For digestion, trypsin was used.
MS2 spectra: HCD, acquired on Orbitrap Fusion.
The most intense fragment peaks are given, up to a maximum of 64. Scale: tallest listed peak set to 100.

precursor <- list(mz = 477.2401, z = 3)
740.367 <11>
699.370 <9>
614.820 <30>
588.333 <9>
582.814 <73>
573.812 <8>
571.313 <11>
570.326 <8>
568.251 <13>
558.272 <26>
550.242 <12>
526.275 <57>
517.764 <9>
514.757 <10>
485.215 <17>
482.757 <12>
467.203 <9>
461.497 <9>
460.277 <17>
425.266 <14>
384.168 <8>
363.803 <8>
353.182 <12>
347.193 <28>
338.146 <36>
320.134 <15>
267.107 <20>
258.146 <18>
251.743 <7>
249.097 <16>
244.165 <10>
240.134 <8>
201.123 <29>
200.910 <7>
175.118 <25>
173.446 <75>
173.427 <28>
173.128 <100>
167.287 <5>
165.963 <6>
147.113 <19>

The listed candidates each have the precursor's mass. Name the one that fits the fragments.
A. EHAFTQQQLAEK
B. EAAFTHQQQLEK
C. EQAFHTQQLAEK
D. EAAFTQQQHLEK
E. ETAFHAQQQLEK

It is A, EHAFTQQQLAEK. Matched ions (b and y): 7 for A, 1 for B, 4 for C, 1 for D and 1 for E.

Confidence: secure, 99%
Ions assigned: 147.113 y1; 347.193 y3; 460.277 y4; 588.333 y5; 267.107 b2; 338.146 b3; 485.215 b4; 258.146 y2-H2O; 570.326 y5-H2O; 571.313 y5-NH3; 699.370 y6-NH3; 249.097 b2-H2O; 320.134 b3-H2O; 467.203 b4-H2O; 568.251 b5-H2O